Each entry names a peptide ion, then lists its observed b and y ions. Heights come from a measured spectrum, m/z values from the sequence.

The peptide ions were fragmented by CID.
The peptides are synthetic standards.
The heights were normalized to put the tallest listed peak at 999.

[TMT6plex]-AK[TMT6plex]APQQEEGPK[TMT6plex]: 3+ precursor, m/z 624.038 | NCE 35
237.168=10 <y2++>
265.679=10 <y3++>
301.207=50 <b1>
330.200=120 <y4++>
365.255=130 <b3++>
376.276=150 <y1>
394.721=10 <y5++>
413.781=30 <b4++>
458.750=20 <y6++>
473.328=230 <y2>
477.810=260 <b5++>
530.350=400 <y3>
541.840=300 <b6++>
571.306=140 <y8++>
606.361=999 <b7++>
606.825=240 <y9++>
658.465=60 <b2>
659.393=210 <y4>
670.882=390 <b8++>
699.393=210 <b9++>
729.502=80 <b3>
747.919=20 <b10++>
785.454=80 <y10++>
788.435=170 <y5>
826.555=20 <b4>
916.494=90 <y6>
954.614=50 <b5>
1082.672=10 <b6>
1141.605=70 <y8>
1211.715=10 <b7>
1212.642=30 <y9>
1340.757=10 <b8>
1397.779=10 <b9>

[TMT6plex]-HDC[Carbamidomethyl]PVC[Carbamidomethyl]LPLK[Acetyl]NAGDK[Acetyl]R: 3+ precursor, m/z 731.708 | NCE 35
230.629=140 <y3++>
321.647=40 <b3++>
345.224=220 <y2>
367.229=20 <b1>
370.173=30 <b4++>
419.708=230 <b5++>
436.733=50 <y7++>
460.251=80 <y3>
482.256=60 <b2>
493.275=30 <y8++>
499.723=749 <b6++>
517.273=240 <y4>
541.801=999 <y9++>
556.265=509 <b7++>
588.310=130 <y5>
598.343=250 <y10++>
604.791=100 <b8++>
642.287=370 <b3>
661.333=270 <b9++>
678.359=170 <y11++>
702.353=470 <y6>
739.339=40 <b4>
746.386=270 <b10++>
776.419=120 <y13++>
803.408=290 <b11++>
838.408=460 <b5>
856.435=90 <y14++>
867.437=140 <b13++>
872.458=200 <y7>
913.948=20 <y15++>
924.950=260 <b14++>
985.543=90 <y8>
998.439=120 <b6>
1010.003=350 <b15++>
1082.595=719 <y9>
1111.523=460 <b7>
1195.679=60 <y10>
1321.659=20 <b9>
1355.710=40 <y11>

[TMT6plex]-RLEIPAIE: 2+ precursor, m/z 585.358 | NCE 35
261.145=80 <y2>
371.245=50 <b4++>
386.271=50 <b1>
419.771=130 <b5++>
429.234=150 <y4>
455.290=999 <b6++>
499.355=90 <b2>
511.832=889 <b7++>
542.318=310 <y5>
628.398=320 <b3>
741.482=270 <b4>
909.572=480 <b6>
1022.656=50 <b7>

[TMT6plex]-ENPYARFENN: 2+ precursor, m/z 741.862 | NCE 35
247.104=10 <y2>
359.213=210 <b1>
376.146=30 <y3>
457.212=10 <y7++>
473.256=240 <b2>
480.759=100 <b6++>
505.738=60 <y8++>
523.215=30 <y4>
554.293=100 <b7++>
562.760=60 <y9++>
570.308=90 <b3>
618.814=569 <b8++>
675.836=999 <b9++>
679.316=50 <y5>
750.353=30 <y6>
804.409=100 <b5>
913.416=10 <y7>
960.510=40 <b6>
1010.469=170 <y8>
1107.578=90 <b7>
1124.512=130 <y9>
1236.621=60 <b8>

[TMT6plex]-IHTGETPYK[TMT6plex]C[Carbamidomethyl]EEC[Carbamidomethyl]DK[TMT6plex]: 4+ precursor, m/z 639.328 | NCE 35
240.660=10 <b2++>
291.184=50 <b3++>
319.695=50 <b4++>
326.170=40 <y3++>
343.254=30 <b1>
376.276=130 <y1>
384.216=210 <b5++>
390.692=10 <y4++>
434.740=320 <b6++>
455.213=10 <y5++>
480.313=140 <b2>
483.266=20 <b7++>
491.303=130 <y2>
495.954=90 <b9+++>
530.595=10 <y8+++>
535.228=20 <y6++>
549.297=30 <b10+++>
562.946=729 <y9+++>
564.798=40 <b8++>
581.361=60 <b3>
592.311=200 <b11+++>
596.628=310 <y10+++>
651.333=180 <y3>
658.650=30 <y12+++>
688.669=90 <b13+++>
692.332=90 <y13+++>
713.857=140 <y7++>
727.012=40 <b14+++>
743.427=70 <b9++>
767.425=100 <b5>
780.376=110 <y4>
795.389=90 <y8++>
823.442=20 <b10++>
843.915=999 <y9++>
868.473=150 <b6>
887.964=20 <b11++>
894.439=90 <y10++>
909.419=30 <y5>
952.485=40 <b12++>
958.960=40 <y11++>
987.471=50 <y12++>
1037.995=20 <y13++>
1069.449=30 <y6>

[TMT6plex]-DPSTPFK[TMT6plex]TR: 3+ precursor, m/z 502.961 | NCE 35
175.119=10 <y1>
345.197=390 <b1>
439.276=40 <y5++>
489.800=20 <y6++>
529.282=10 <b3>
581.843=999 <y8++>
616.358=50 <b7++>
630.330=40 <b4>
666.882=50 <b8++>

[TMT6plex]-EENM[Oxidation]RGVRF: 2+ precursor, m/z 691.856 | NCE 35
359.213=166 <b1>
478.277=166 <y4>
488.255=333 <b2>
609.317=999 <b8++>

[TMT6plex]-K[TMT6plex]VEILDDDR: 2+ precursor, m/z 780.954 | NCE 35
290.146=699 <y2>
405.173=380 <y3>
464.815=40 <b4++>
520.200=40 <y4>
521.357=30 <b5++>
578.871=170 <b6++>
587.428=190 <b1>
633.284=50 <y5>
636.384=150 <b7++>
686.497=120 <b2>
693.898=470 <b8++>
746.368=200 <y6>
815.539=290 <b3>
875.411=40 <y7>
928.623=110 <b4>
974.479=140 <y8>
1041.707=80 <b5>
1156.734=769 <b6>
1271.761=999 <b7>
1386.788=500 <b8>

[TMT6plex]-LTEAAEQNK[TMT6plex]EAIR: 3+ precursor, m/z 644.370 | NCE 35
343.254=146 <b1>
359.240=268 <y3>
423.274=24 <y5++>
444.302=97 <b2>
480.295=49 <y6++>
488.283=73 <y4>
544.325=731 <y7++>
573.345=560 <b3>
608.846=171 <y8++>
679.883=585 <y10++>
715.419=244 <b5>
722.414=219 <b9++>
744.404=171 <y11++>
786.935=999 <b10++>
794.928=950 <y12++>
822.454=828 <b11++>
844.461=414 <b6>
845.541=195 <y5>
878.996=707 <b12++>
959.584=24 <y6>
972.520=49 <b7>
1086.563=49 <b8>

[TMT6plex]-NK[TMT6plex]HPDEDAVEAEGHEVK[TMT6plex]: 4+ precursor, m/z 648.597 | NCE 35
247.820=40 <y4+++>
266.827=30 <y5+++>
344.213=30 <b1>
350.875=20 <b5+++>
351.239=60 <b2++>
371.226=120 <y4++>
376.276=320 <y1>
399.737=140 <y5++>
419.769=340 <b3++>
432.231=40 <b7+++>
433.237=10 <y10+++>
455.910=100 <b8+++>
464.258=50 <y6++>
468.295=20 <b4++>
471.579=10 <y11+++>
475.344=679 <y2>
488.933=100 <b9+++>
499.777=140 <y7++>
525.808=539 <b5++>
531.947=100 <b10+++>
555.626=70 <b11+++>
564.298=60 <y8++>
585.286=150 <y14+++>
590.330=80 <b6++>
598.641=60 <b12+++>
604.387=639 <y3>
613.833=50 <y9++>
617.648=80 <b13+++>
630.973=120 <y15+++>
663.334=320 <b14+++>
683.362=220 <b8++>
701.471=40 <b2>
706.865=999 <y11++>
732.896=170 <b9++>
739.371=210 <b16+++>
741.446=80 <y4>
750.059=40 <y16+++>
771.386=190 <y12++>
797.417=490 <b10++>
798.467=210 <y5>
828.899=40 <y13++>
832.936=260 <b11++>
838.530=130 <b3>
877.426=260 <y14++>
897.457=549 <b12++>
925.968=609 <b13++>
927.510=180 <y6>
945.955=10 <y15++>
998.547=30 <y7>
1050.610=10 <b5>
1059.019=10 <b15++>
1127.589=10 <y8>

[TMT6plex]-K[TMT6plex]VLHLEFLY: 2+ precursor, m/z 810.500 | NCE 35
411.213=10 <y6++>
468.823=150 <b4++>
525.365=160 <b5++>
571.276=80 <y4>
587.428=40 <b1>
589.887=609 <b6++>
663.421=999 <b7++>
684.360=20 <y5>
686.497=40 <b2>
719.963=509 <b8++>
799.581=50 <b3>
821.419=10 <y6>
936.639=40 <b4>
1049.724=80 <b5>
1178.766=10 <b6>